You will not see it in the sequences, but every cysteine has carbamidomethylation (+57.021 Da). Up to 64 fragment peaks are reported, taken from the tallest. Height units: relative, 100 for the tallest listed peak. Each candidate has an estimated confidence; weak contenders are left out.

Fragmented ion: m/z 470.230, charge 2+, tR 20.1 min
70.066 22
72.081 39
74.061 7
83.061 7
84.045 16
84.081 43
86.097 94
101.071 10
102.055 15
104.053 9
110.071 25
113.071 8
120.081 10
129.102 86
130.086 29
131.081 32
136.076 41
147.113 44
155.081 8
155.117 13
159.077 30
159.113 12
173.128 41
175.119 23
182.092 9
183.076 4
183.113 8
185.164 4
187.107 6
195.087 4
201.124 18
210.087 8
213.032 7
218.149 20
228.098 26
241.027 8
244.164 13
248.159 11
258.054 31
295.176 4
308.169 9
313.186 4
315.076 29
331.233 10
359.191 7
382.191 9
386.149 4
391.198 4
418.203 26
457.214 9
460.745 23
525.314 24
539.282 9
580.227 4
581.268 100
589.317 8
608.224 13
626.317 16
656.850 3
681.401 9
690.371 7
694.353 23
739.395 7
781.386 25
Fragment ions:
mz,ion
84.045,Imm-E-H2O
86.097,Imm-L/I
102.055,Imm-E
131.081,a2
136.076,Imm-Y
159.077,b2
175.119,y1
228.098,b3-H2O
359.191,b4
382.191,y6-H2O++
391.198,y6++
418.203,y3
581.268,y4
694.353,y5
781.386,y6
Interpretation: ASSLYNER, probability 0.99
PTMs: none; Formula: C39H62N12O15; Calculated monoisotopic mass: 938.4458 Da; Share of listed intensity explained: 38%; Bond coverage: 5 of 7; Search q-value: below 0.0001; Source protein: Peptidase M13 N-terminal domain-containing protein (A0A7M7QV88); Taxon: Nasonia vitripennis; Precursor neutral mass: 938.445 Da

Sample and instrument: Source species: Nasonia vitripennis. The peptides result from digestion with trypsin. Data acquired on Q Exactive HF.